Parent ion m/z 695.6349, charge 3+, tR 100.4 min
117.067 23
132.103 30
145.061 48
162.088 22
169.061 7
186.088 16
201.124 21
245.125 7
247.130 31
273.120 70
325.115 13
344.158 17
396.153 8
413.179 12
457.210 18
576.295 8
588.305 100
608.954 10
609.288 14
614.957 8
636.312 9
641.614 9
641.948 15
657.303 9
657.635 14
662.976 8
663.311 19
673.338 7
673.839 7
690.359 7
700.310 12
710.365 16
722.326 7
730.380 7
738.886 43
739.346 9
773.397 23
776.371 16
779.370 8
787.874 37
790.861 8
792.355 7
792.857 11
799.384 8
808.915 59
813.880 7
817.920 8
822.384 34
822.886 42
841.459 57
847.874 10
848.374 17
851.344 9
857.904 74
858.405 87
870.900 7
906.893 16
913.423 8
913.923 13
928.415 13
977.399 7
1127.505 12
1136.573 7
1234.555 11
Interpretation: SGQAS(+79.97)PSRPES(+79.97)PRPPFDL, 99%
Chemical formula: C83H131N25O34P2
Monoisotopic mass: 2083.8766 Da
From protein: Dynamin-1 (DNM1, Q05193)
Residues: 847-864
Taxon: Homo sapiens
Observed mass: 2083.883 Da
Peak labels: 132.103 [y1 +L] | 247.130 [y2 +D] | 588.305 [y5 +PPF] | 841.459 [y7 +PR] | 1234.555 [y10 +PES(+79.97)] | 739.346 [y12++ +SR] | 787.874 [y13++ +P] | 906.893 [y15++ +AS(+79.97)] | 145.061 [b2 +SG] | 273.120 [b3 +Q] | 344.158 [b4 +A] | 851.344 [b8] | 977.399 [b17++] | 1136.573 [y10-H3PO4] | 690.359 [y12-H3PO4++] | 738.886 [y13-H3PO4++] | 822.384 [y14-H3PO4++] | 857.904 [y15-H3PO4++] | 413.179 [b5-H3PO4] | 700.310 [b13-H3PO4++] | 870.900 [b16-H3PO4++] | 928.415 [b17-H3PO4++] | 117.067 [a2] | 245.125 [a3] | 662.976 [parent-H3PO4+++] | 186.088 [internal-GQ] | 457.210 [internal-PPFD] | 710.365 [internal-PRPPFD] | 663.311 [parent-H3PO4+++ iso1] | 822.886 [y14-H3PO4++ iso1] | 858.405 [y15-H3PO4++ iso1]

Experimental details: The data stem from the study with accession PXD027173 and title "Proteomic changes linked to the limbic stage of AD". The sample was sourced from Homo sapiens. The peptides come from proteins digested with trypsin. Which instrument and fragmentation? Q Exactive HF and HCD.